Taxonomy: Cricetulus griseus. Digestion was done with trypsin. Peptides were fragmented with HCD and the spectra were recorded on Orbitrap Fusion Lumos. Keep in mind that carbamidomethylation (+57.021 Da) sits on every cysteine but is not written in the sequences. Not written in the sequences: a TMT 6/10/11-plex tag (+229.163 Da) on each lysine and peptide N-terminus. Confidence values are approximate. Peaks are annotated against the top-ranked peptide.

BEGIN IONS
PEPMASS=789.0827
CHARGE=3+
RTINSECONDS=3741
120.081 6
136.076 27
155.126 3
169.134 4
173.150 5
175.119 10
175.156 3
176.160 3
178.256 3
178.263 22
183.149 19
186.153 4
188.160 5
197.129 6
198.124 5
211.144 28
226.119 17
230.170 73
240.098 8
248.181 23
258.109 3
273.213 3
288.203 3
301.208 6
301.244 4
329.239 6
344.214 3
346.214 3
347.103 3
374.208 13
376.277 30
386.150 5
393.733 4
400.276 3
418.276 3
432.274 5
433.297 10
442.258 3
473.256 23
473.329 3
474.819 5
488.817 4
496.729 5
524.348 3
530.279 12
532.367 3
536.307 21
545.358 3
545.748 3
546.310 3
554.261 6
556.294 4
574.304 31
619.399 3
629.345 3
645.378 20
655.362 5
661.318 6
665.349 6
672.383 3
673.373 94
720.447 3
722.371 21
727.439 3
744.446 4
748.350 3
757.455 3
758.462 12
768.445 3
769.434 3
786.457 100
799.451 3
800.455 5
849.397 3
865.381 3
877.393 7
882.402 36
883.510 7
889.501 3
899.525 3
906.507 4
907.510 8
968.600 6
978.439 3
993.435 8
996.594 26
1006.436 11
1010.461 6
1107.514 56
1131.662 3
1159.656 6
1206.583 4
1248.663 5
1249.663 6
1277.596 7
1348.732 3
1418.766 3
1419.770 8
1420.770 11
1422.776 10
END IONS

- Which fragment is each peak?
  - 376.28: y1 +K
- 536.31: y2 +C
- 665.35: y3 +E
- 722.37: y4 +G
- 882.40: y5 +C
- 1010.46: y6 +Q
- 1107.51: y7 +P
- 554.26: y7 2+
- 1206.58: y8 +V
- 301.21: b1 +A
- 473.26: b3 +GD
- 574.30: b4 +T
- 673.37: b5 +V
- 786.46: b6 +I
- 883.51: b7 +P
- 996.59: b8 +L
- 1159.66: b9 +Y
- 865.38: y5-NH3
- 993.44: y6-NH3
- 496.73: y6-H2O 2+
- 545.75: y7-NH3 2+
- 556.29: b4-H2O
- 655.36: b5-H2O
- 768.45: b6-H2O
- 273.21: a1
- 546.31: a4
- 645.38: a5
- 758.46: a6
- 968.60: a8
- 1131.66: a9
- 169.13: int. VP-CO
- 183.15: int. IP-CO
- 197.13: int. VP
- 198.12: int. PQ-CO
- 211.14: int. IP
- 226.12: int. PQ
- 347.10: int. CGE
- 374.21: int. PLY
- 386.15: int. PQC
- 136.08: immonium Y
- 230.17: whole tag

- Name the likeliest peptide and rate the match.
  AGDTVIPLYVPQCGECK
How sure: 99%

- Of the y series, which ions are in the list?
  y1, y2, y3, y4, y5, y6, y7 and y8.